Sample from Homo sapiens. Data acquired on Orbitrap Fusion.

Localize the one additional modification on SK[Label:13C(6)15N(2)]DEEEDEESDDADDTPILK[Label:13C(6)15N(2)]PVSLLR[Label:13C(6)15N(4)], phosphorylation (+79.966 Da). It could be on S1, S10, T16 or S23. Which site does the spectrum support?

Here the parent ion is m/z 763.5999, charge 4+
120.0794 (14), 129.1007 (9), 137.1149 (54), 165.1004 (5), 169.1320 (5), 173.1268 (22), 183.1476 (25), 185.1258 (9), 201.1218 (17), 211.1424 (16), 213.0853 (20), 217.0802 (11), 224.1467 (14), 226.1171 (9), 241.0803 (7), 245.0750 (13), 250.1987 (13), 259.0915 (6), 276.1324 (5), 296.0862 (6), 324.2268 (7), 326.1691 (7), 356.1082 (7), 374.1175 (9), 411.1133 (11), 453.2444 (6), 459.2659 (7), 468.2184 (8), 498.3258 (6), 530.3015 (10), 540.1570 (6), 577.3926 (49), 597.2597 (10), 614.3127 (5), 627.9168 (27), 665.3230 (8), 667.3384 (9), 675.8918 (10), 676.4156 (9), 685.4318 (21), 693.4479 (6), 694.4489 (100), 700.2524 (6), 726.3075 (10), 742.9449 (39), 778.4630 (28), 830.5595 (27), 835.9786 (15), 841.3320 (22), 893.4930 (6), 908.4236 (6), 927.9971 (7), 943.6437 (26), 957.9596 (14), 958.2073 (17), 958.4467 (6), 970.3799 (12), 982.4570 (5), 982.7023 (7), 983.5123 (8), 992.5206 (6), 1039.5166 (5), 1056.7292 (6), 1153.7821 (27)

Take y11++ at 627.9168, y13++ at 742.9449 and y14++ at 778.4630: this evidence fits S10 and not T16. b2 at 224.1467, b7 at 841.3320 and b8 at 970.3799: consistent with S10, not with S1. Putting the modification on S10 matches y10++ at 577.3926, y6 at 694.4489 and y13++ at 742.9449; putting it on S23 does not. S10 bears the modification, and the peptide is SK[Label:13C(6)15N(2)]DEEEDEES[Phospho]DDADDTPILK[Label:13C(6)15N(2)]PVSLLR[Label:13C(6)15N(4)].

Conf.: 0.99
Assignments:
173.1268	internal SL-CO
183.1476	internal PI-CO
185.1258	y1
201.1218	internal SL
211.1424	internal PI
217.0802	internal DT
224.1467	b2
241.0803	internal EE-H2O
245.0750	internal DE
250.1987	internal LK[Label:13C(6)15N(2)]
259.0915	internal EE
324.2268	internal PIL
356.1082	internal DEE-H2O
374.1175	internal DEE
468.2184	b4
498.3258	y4
577.3926	y10++
597.2597	b5
627.9168	y11++
685.4318	y12++
694.4489	y6
726.3075	b6
742.9449	y13++
778.4630	y14++
830.5595	y7
835.9786	y15++
841.3320	b7
893.4930	y16++
927.9971	y17-H3PO4++
943.6437	y8
970.3799	b8
992.5206	y18-H3PO4++
1056.7292	y9
1153.7821	y10